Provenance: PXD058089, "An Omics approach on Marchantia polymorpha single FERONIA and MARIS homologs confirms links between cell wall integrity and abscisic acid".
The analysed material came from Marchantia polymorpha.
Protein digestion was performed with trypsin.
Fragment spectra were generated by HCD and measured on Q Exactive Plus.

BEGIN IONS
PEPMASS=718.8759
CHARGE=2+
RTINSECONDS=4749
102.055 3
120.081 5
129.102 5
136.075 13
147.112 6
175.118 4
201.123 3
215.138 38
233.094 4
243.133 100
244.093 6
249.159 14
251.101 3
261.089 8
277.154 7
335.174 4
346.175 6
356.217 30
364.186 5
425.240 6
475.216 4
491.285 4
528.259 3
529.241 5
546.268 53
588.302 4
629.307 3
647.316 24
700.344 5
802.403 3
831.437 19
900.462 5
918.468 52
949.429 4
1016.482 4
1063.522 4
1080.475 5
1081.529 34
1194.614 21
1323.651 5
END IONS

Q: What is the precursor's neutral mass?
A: Take the m/z, subtract 1.00728, multiply what remains by 2, and you get 1435.737 Da.

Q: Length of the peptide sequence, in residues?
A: Its length is 13 residues.

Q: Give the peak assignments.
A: y1 +K at 147.112, y3 +GM at 335.174, y5 +PN at 546.268, y6 +T at 647.316, y8 +LA at 831.437, y9 +S at 918.468, y10 +Y at 1081.529, y11 +L at 1194.614, y12 +E at 1323.651, b2 +IE at 243.133, b3 +L at 356.217, y1-H2O at 129.102, y5-NH3 at 529.241, y6-H2O at 629.307, y7-H2O at 700.344, y9-H2O at 900.462, y10-H2O at 1063.522, b5-H2O at 588.302, a2 at 215.138, SL internal at 201.123, LY-CO internal at 249.159, YS internal at 251.101, LY internal at 277.154, LYS-H2O internal at 346.175, LYS internal at 364.186, imm. E at 102.055, imm. Y at 136.075

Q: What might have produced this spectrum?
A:
- IELYSLATPNGMK [0.99]

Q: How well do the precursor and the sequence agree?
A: Calc. m/z 718.8763, error -0.6 ppm.

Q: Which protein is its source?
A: Glutathione S-transferase (AXG93_3846s1010, A0A176VKM0), residues 55 to 67.